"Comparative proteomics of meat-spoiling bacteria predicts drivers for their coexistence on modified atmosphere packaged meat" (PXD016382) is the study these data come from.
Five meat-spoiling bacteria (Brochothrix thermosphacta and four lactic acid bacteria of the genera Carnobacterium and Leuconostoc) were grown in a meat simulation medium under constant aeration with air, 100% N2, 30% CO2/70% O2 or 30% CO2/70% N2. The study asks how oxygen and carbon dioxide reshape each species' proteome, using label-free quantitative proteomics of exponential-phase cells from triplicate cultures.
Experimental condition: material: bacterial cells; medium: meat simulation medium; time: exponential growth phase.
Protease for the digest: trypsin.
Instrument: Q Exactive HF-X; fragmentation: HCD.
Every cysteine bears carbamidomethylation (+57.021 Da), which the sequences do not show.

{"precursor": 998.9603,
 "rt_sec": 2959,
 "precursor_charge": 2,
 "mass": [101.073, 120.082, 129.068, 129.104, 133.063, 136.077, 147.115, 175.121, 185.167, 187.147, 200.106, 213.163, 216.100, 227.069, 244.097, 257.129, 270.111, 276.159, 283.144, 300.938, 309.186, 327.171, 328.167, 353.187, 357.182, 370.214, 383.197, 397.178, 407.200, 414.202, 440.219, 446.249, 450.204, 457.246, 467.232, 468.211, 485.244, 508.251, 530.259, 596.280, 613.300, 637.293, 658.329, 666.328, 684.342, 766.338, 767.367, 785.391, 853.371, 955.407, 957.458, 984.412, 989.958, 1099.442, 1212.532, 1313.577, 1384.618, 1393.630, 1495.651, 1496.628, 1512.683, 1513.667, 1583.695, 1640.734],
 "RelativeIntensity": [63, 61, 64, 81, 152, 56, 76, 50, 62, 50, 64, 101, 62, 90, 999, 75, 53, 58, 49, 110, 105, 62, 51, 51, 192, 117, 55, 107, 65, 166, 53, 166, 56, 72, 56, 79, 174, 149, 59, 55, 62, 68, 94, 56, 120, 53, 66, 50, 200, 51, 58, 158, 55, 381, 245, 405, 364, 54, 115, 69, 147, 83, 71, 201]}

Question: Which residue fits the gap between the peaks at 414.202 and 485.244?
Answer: The difference is 71.042, which corresponds to alanine (A), residue mass 71.037.

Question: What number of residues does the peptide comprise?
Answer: It has 18 residues.

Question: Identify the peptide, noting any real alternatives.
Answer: DQLGAQATIDMSEETMEK (prob. 99%)

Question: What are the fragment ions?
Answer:
147.12: y1
276.16: y2
407.20: y3
508.25: y4
637.29: y5
766.34: y6
853.37: y7
984.41: y8
1099.44: y9
1212.53: y10
1313.58: y11
1384.62: y12
1512.68: y13
1583.70: y14
1640.73: y15
244.10: b2
357.18: b3
414.20: b4
485.24: b5
613.30: b6
684.34: b7
785.39: b8
129.10: y1-H2O
1495.65: y13-NH3
227.07: b2-NH3
397.18: b4-NH3
467.23: b5-H2O
468.21: b5-NH3
596.28: b6-NH3
666.33: b7-H2O
216.10: a2
457.25: a5
989.96: p-H2O^2+
129.07: GA internal
200.11: AQ internal
257.13: GAQ internal
328.17: GAQA internal
370.21: QLGA internal
101.07: Imm-Q

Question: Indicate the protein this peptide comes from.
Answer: ABC transporter permease (BTBSAS_50134, A0A1D2LMK8, Brochothrix thermosphacta), residues 51 to 68.

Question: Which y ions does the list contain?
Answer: y1, y2, y3, y4, y5, y6, y7, y8, y9, y10, y11, y12, y13, y14 and y15.

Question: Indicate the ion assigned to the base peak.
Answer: Peak m/z 244.097 -> b2: the first 2 residues (DQ), charge 1+.